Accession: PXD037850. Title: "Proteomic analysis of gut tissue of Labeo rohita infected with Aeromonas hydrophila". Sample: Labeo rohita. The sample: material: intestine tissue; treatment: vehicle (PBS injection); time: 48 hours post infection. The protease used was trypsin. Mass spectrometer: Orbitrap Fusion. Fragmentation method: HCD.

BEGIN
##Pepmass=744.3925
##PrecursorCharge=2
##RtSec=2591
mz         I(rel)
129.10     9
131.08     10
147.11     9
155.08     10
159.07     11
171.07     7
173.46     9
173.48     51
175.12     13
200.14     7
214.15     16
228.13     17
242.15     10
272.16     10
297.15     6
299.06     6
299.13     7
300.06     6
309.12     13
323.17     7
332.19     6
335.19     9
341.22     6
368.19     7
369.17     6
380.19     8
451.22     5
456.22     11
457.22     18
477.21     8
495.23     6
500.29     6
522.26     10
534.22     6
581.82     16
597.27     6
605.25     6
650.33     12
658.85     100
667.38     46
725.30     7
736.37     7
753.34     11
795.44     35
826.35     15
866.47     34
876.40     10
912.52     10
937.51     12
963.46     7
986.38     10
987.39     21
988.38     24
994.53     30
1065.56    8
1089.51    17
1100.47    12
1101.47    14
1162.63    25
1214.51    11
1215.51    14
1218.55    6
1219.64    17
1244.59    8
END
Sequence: GNPGPAGAAGAPGPIGAR (firm)
PTMs: none
Error: +4.3 ppm
Intensity explained: 48%
Observed mass: 1486.770 Da
Ion assignments:
155.08 int(PG)
175.12 y1
242.15 int(IGA)
297.15 int(PAGA)
309.12 b4-NH3
323.17 int(PGPA)
368.19 int(PAGAA)
451.22 int(PGPAGA)
477.21 b6-NH3
534.22 b7-NH3
581.82 y14++
605.25 b8-NH3
650.33 y16-NH3++
658.85 y16++
667.38 y7
795.44 y9
866.47 y10
937.51 y11
994.53 y12
1065.56 y13
1162.63 y14
1219.64 y15
Probably mixed in: SAINLC(+57.02)TETC(+57.02)TSK/2 at m/z 742.84, with y1 147.11, b2 159.07, b3 272.16, y3 335.19, y7 826.35, y8 986.38